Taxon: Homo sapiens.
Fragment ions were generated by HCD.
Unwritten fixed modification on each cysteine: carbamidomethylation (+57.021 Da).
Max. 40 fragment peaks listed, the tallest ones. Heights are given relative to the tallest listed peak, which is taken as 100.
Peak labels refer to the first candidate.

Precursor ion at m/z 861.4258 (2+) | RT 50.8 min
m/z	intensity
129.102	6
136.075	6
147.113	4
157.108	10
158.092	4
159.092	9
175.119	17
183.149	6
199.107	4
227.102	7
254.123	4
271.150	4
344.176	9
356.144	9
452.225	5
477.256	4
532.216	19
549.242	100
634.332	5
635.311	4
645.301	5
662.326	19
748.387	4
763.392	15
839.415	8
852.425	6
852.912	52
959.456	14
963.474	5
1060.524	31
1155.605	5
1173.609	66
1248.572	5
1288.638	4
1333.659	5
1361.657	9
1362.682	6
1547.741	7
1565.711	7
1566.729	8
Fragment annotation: y1 (175.119) | y6 (763.392) | y8 (963.474) | y9 (1060.524) | y10 (1173.609) | y11 (1288.638) | b2 (271.150) | b4 (549.242) | b5 (662.326) | b8 (959.456) | b11 (1248.572) | b12 (1361.657) | b13 (1547.741) | y1-H2O (157.108) | y1-NH3 (158.092) | y2-NH3 (344.176) | y10-H2O (1155.605) | b2-NH3 (254.123) | b4-NH3 (532.216) | b5-NH3 (645.301) | a5 (634.332) | a12 (1333.659) | prec-H2O++ (852.425) | prec-NH3++ (852.912) | Y immonium (136.075) | W immonium (159.092)
Candidates:
* RNYDIPAEMTGLWR | very strong, 99%
Elemental formula: C76H116N22O22S
Calculated mass: 1720.8355 Da
Bond coverage: 9 of 13
Protein match: Chloride intracellular channel protein 5 (CLIC5, Q9NZA1)
Position in protein: 362-375
Protein's organism: Homo sapiens